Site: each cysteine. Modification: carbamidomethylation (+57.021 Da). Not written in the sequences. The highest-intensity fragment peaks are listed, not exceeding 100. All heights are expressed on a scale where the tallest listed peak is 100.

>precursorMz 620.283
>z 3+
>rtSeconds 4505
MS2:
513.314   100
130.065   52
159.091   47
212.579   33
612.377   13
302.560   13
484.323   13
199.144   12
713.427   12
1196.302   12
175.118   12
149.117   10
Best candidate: GGEHGDYEDWTVPQLR (prob. 0.90)
PTMs: none | Theoretical neutral mass: 1857.8282 Da | Matched intensity: 56% | Bond coverage: 4 of 15 | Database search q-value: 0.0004 | Observed mass: 1857.827 Da | Residues whose order the peaks leave open: G1-W10, P13-L15
Identified fragments: y1 = 175.118, y4 = 513.314, y5 = 612.377, y6 = 713.427, Imm-W = 159.091

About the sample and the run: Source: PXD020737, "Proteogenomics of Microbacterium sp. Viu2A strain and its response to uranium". The origin of the sample is Microbacterium sp. Sample details: strain: Viu2A. Enzymatic digestion was performed using trypsin. The peptides were measured on Q Exactive HF.